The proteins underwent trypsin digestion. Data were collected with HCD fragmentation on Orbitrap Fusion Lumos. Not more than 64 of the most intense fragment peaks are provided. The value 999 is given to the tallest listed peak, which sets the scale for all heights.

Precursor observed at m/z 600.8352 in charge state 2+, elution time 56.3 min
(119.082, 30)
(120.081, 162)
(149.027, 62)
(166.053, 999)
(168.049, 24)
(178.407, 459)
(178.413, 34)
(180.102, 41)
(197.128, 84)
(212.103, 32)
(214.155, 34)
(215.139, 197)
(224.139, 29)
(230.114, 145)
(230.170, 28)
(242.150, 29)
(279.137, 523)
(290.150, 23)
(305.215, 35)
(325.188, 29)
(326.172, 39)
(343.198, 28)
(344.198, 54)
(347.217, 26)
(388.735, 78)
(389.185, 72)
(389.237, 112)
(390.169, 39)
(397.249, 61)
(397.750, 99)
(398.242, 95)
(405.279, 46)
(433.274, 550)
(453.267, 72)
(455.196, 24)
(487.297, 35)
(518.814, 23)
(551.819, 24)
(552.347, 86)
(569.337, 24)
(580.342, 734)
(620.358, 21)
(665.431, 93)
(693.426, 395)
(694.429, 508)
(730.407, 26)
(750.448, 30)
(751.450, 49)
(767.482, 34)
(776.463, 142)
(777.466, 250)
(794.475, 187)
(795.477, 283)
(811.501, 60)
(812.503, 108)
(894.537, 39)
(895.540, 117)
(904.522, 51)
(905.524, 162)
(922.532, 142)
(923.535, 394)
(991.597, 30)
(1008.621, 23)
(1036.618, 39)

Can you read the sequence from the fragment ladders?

Precursor record: m/z 600.8352 | charge 2+ | neutral mass 1199.656 Da.

Stepping through the b ions from the N-terminus, beginning from a proton (1.007):
b1 433.274: +432.267 = Q with the terminal +304.21
b2 580.342: +147.068 = F
b3 693.426: +113.084 = L/I
b4 794.475: +101.049 = T
b5 922.532: +128.057 = Q
Difference between MH+ less water and the last b ion: 260.12 = a gap consistent with L/I + M(+15.99), or P + Y

Sequence with mass gaps: [+304.2071]-QFLTQ[gap 260.12]. I and L are not distinguished.

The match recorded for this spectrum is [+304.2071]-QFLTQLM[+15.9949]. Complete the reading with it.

Gap 260.12 -> LM[+15.9949] (260.119)
The whole peptide comes to 1199.654 Da, against 1199.656 measured.

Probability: 99%
Assigned peaks: 166.053 is y1+, 279.137 is y2+, 433.274 is b1+, 580.342 is b2+, 693.426 is b3+, 794.475 is b4+, 922.532 is b5+, 215.139 is y2-CH4SO+, 343.198 is y3-CH4SO+, 389.185 is y3-H2O+, 390.169 is y3-NH3+, 776.463 is b4-H2O+, 904.522 is b5-H2O+, 405.279 is a1+, 552.347 is a2+, 665.431 is a3+, 894.537 is a5+, 212.103 is TQ-H2O internal, 214.155 is QL-CO internal, 230.114 is TQ internal, 242.150 is QL internal, 120.081 is imm(F), 305.215 is whole tag